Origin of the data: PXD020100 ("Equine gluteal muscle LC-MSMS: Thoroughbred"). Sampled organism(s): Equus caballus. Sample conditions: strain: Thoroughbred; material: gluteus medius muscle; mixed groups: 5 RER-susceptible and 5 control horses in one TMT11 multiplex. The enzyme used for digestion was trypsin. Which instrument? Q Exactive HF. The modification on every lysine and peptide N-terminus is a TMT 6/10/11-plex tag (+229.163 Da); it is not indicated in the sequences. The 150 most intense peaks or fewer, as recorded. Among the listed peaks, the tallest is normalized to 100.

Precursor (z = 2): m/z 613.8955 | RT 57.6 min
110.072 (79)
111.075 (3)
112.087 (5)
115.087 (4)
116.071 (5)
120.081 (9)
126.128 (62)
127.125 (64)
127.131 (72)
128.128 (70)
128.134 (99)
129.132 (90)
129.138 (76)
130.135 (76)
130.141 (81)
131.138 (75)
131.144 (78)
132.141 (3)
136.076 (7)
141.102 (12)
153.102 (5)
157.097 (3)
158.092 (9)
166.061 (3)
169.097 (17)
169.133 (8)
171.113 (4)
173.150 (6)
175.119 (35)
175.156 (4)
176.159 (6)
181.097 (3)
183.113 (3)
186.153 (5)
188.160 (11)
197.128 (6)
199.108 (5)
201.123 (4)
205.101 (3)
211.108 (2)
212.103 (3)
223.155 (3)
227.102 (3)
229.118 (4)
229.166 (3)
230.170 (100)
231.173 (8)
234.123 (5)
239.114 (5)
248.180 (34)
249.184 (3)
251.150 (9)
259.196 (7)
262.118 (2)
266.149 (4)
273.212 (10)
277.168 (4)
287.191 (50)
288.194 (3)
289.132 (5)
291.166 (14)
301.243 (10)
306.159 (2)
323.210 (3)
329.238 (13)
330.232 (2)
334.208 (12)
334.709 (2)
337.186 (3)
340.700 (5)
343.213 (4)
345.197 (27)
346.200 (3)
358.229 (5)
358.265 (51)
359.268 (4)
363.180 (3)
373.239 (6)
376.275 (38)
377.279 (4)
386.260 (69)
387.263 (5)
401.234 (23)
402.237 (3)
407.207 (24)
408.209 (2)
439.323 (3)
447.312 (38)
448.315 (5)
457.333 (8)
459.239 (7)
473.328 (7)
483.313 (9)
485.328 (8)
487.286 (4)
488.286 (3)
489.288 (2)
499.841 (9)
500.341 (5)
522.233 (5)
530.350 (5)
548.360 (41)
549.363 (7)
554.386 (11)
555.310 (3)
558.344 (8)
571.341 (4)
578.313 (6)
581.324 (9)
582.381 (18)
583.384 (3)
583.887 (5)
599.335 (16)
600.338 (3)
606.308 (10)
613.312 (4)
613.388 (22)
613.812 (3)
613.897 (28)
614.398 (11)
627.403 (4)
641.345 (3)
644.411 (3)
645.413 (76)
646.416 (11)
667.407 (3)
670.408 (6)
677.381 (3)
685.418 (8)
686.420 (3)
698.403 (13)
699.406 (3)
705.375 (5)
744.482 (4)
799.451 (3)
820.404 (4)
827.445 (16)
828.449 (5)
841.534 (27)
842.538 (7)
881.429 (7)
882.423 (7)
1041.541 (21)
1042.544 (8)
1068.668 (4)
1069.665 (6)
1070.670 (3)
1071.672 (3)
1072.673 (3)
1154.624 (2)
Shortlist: {"GVPVPTAK": "99%"}
Error: -2.9 ppm; Matched intensity: 64%; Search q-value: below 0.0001; Protein: Titin (TTN, A0A5F5PKC5); Residues: 18426-18433; Residues the ladder does not order: none
Matched peaks: y1 (376.28); y2 (447.31); y3 (548.36); y4 (645.41); y4^2 (323.21); y5 (744.48); y6 (841.53); b1 (287.19); b2 (386.26); b3 (483.31); b4 (582.38); y3-18 (530.35); y4-18 (627.40); a1 (259.20); a2 (358.27); a4 (554.39); precursor^2 (613.90); whole tag (230.17); reporter ion (126.13); reporter ion (127.13); reporter ion (127.13); reporter ion (128.13); reporter ion (128.13); reporter ion (129.13); reporter ion (129.14); reporter ion (130.14); reporter ion (130.14); reporter ion (131.14); reporter ion (131.14); reporter ion M+1 (132.14); whole tag M+1 (231.17); b1 M+1 (288.19); a2 M+1 (359.27); y1 M+1 (377.28); b2 M+1 (387.26); y2 M+1 (448.32); y3 M+1 (549.36); b4 M+1 (583.38); precursor^2 M+1 (614.40); y4 M+1 (646.42); y6 M+1 (842.54)